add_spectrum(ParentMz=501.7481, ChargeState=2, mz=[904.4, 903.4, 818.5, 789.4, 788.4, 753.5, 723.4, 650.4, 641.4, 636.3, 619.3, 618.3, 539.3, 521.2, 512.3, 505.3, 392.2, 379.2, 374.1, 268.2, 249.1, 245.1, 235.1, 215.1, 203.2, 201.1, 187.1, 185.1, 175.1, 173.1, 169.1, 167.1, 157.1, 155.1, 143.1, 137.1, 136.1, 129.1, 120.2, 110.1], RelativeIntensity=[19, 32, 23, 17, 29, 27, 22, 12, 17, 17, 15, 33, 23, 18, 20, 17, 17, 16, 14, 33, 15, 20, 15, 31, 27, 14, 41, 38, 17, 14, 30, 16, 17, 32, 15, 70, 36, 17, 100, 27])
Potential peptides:
1. VDFEDEIK[+8.0142] - 0.99
Mods: a heavy SILAC label on K8
Formula: C38[13C]6H67N7[15N]2O17
Theoretical neutral mass: 1001.4797 Da
Explained intensity: 45%
Bond coverage: 6 of 7
From protein: WD repeat-containing protein 48 (WDR48, Q8TAF3)
Position in protein: 401-408
Taxon: Homo sapiens
Order taken from the database: D5-E6
Peak assignments:
  120.2 immonium F
  137.1 y1-H2O
  155.1 y1
  187.1 a2
  215.1 b2
  268.2 y2
  379.2 y3-H2O
  512.3 y4
  641.4 y5
  788.4 y6
  789.4 y6 M+1
  903.4 y7
  904.4 y7 M+1

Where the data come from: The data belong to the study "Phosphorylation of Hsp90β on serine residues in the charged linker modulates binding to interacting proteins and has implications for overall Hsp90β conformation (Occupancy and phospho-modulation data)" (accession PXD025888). Species: Homo sapiens. Instrument for these spectra: Orbitrap Fusion. Expect fragment mass errors of up to 0.5 m/z.